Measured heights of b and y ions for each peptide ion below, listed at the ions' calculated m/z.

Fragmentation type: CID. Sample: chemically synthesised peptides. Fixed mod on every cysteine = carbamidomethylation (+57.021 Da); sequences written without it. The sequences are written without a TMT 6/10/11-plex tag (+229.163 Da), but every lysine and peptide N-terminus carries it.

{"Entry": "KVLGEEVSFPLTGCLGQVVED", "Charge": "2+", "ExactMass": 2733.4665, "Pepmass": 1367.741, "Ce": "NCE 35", "mzs": [587.428,589.283,646.304,686.497,759.388,772.958,799.581,829.500,856.602,880.024,908.535,919.419,976.440,985.645,988.550,1045.092,1073.603,1077.488,1114.687,1137.632,1187.166,1190.572,1213.756,1236.700,1287.625,1300.788,1434.693,1447.856,1521.725,1544.909,1620.794,1657.993,1759.041,1816.062,1935.900,1976.093], "intensities": [9,1,2,11,2,2,12,9,4,11,9,4,4,19,9,34,20,7,35,97,90,2,61,63,68,77,10,100,6,4,1,33,19,8,3,4], "annotation": ["b1","y5","y6","b2","y7","b10(2+)","b3","b11(2+)","b4","b12(2+)","b13(2+)","y8","y9","b5","b14(2+)","b15(2+)","b16(2+)","y10","b6","b17(2+)","b18(2+)","y11","b7","b19(2+)","y12","b8","y13","b9","y14","b10","y15","b11","b12","b13","y18","b14"]}

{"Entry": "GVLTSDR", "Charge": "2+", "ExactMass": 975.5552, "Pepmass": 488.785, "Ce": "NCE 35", "mzs": [175.119,287.192,377.178,386.260,478.226,499.344,591.310,600.392,687.424,690.378,802.451], "intensities": [43,6,4,13,10,17,8,17,9,5,100], "annotation": ["y1","b1","y3","b2","y4","b3","y5","b4","b5","y6","b6"]}

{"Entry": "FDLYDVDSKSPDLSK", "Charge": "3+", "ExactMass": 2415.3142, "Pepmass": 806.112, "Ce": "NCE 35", "mzs": [376.276,377.239,463.308,492.266,576.392,605.350,616.884,660.400,691.419,717.914,767.448,768.413,771.416,788.472,814.932,824.962,863.459,875.504,883.440,906.493,920.972,963.035,977.514,982.508,1021.030,1097.535,1184.567,1319.793], "intensities": [8,4,5,19,34,6,9,100,3,8,40,13,16,20,4,6,2,10,32,11,52,26,4,4,10,40,2,1], "annotation": ["y1","b1","y2","b2","y3","b3","y7(2+)","y8(2+)","y4","y9(2+)","y10(2+)","b4","b9(2+)","y5","b10(2+)","y11(2+)","b11(2+)","y6","b5","y12(2+)","b12(2+)","y13(2+)","b13(2+)","b6","b14(2+)","b7","b8","y8"]}